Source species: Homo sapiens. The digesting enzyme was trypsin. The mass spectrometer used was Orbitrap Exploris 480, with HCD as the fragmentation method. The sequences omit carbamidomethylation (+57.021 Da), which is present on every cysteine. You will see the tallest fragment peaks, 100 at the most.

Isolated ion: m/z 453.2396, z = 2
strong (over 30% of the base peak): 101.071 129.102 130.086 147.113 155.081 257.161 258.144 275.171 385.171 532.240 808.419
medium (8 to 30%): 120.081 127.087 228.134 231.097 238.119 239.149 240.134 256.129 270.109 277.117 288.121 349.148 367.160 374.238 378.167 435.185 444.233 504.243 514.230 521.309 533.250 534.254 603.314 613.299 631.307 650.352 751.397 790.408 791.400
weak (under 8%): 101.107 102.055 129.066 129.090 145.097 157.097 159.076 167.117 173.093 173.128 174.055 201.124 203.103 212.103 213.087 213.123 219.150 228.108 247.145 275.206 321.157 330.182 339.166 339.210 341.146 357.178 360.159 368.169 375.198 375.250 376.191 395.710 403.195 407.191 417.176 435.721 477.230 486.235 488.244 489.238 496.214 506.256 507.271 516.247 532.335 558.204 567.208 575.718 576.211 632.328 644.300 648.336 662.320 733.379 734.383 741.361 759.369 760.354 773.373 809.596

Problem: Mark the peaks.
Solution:
ion	m/z
y1 +K	147.11
y2 +Q	275.17
y3 +V	374.24
y4 +F	521.31
y5 +E	650.35
y6 +T	751.40
y7 +G	808.42
b2 +PG	155.08
b3 +T	256.13
b4 +E	385.17
b5 +F	532.24
b6 +V	631.31
b7 +Q	759.37
y1-H2O	129.10
y1-NH3	130.09
y2-H2O	257.16
y2-NH3	258.14
y7-H2O	790.41
y7-NH3	791.40
y7-H2O++	395.71
b3-H2O	238.12
b4-H2O	367.16
b5-H2O	514.23
b6-H2O	613.30
b7-H2O	741.36
a2	127.09
a3	228.13
a4	357.18
a5	504.24
a6	603.31
prec-H2O++	444.23
internal GT	159.08
internal TE-CO	203.10
internal TE-H2O	213.09
internal FV-CO	219.15
internal TE	231.10
internal FV	247.15
internal GTE-H2O	270.11
internal EF	277.12
internal GTE	288.12
internal TEF	378.17
internal GTEF	435.19
imm. Q	101.07
imm. K	101.11
imm. E	102.06
imm. F	120.08

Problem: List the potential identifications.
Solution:
1. PGTEFVQK (99%)